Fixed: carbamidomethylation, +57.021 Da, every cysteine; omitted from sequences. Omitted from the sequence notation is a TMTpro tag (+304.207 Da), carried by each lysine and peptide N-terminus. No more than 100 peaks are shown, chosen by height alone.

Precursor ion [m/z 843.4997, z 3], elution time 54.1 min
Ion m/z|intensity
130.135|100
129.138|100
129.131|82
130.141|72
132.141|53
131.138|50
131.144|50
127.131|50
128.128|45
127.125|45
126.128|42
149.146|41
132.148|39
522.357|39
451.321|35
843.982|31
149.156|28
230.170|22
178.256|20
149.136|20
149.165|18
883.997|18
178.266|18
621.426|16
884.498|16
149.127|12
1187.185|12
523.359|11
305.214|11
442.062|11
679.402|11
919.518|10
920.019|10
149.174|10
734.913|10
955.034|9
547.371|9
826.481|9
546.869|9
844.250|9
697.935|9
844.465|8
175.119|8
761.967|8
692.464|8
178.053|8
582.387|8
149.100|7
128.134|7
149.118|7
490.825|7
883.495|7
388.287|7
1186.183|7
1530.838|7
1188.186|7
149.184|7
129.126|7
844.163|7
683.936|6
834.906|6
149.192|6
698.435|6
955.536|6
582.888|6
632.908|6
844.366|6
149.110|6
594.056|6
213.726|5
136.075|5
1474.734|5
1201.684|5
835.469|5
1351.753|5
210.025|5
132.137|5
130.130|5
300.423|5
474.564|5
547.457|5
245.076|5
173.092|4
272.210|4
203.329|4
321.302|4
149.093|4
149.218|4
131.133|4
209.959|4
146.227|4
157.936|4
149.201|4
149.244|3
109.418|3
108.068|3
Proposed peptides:
1. EKLLATEQEDAAVAK	high
Mods: only the fixed ones
Calculated monoisotopic mass: 2527.4679 Da
Precursor mass error: +3.7 ppm
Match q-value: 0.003
Taxon: Mus musculus
Residues whose order the peaks leave open: E1-L4, E7-D10
Peak identities:
  451.321 y1
  522.357 y2
  621.426 y3
  692.464 y4
  546.869 b4(2+)
  582.387 b5(2+)
  632.908 b6(2+)
  883.495 b10(2+)
  305.214 cleaved tag
  126.128 tag reporter
  127.125 tag reporter
  127.131 tag reporter
  128.128 tag reporter
  128.134 tag reporter
  129.126 tag reporter
  129.131 tag reporter
  129.138 tag reporter
  130.130 tag reporter
  130.135 tag reporter
  130.141 tag reporter
  131.133 tag reporter
  131.138 tag reporter
  131.144 tag reporter
  132.137 tag reporter
  132.141 tag reporter
  132.148 tag reporter
  523.359 y2+i
  547.371 b4(2+)+i
  582.888 b5(2+)+i

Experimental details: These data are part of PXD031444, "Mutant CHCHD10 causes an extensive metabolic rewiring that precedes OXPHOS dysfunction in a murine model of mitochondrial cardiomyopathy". The sample material stems from Mus musculus. Recorded for this sample: material: heart. The sample was digested using trypsin. Data were collected with HCD fragmentation on Orbitrap Fusion Lumos.